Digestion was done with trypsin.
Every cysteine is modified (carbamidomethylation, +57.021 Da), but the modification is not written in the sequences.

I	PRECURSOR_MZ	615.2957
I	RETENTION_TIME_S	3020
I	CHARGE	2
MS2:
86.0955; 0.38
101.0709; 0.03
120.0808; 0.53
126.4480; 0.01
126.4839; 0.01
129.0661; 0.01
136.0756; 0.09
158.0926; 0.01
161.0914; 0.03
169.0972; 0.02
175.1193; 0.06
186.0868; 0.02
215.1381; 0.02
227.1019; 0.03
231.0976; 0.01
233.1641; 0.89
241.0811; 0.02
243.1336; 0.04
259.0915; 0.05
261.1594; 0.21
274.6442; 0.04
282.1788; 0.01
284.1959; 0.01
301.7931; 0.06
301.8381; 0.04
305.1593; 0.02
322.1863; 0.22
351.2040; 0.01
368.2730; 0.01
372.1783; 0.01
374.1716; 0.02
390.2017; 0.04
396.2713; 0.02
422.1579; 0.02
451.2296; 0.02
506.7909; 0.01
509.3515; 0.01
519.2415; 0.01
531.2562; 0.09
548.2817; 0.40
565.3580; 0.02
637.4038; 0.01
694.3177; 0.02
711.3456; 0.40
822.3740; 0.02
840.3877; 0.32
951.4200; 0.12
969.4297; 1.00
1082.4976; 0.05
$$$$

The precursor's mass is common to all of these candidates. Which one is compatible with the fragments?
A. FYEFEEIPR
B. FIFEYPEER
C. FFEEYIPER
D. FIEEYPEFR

Option D, FIEEYPEFR.

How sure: 99%
Peaks accounted for: immonium L/I at 86.0955, immonium F at 120.0808, immonium Y at 136.0756, y(1)-NH3 at 158.0926, y(1) at 175.1193, IE-CO internal at 215.1381, PE internal at 227.1019, EE-CO internal at 231.0976, a(2) at 233.1641, EE-H2O internal at 241.0811, IE internal at 243.1336, EE internal at 259.0915, b(2) at 261.1594, y(4)++ at 274.6442, y(2)-NH3 at 305.1593, y(2) at 322.1863, IEE internal at 372.1783, PEF internal at 374.1716, b(3) at 390.2017, EEY internal at 422.1579, y(3) at 451.2296, b(4) at 519.2415, y(4)-NH3 at 531.2562, y(4) at 548.2817, y(5)-NH3 at 694.3177, y(5) at 711.3456, y(6)-H2O at 822.3740, y(6) at 840.3877, y(7)-H2O at 951.4200, y(7) at 969.4297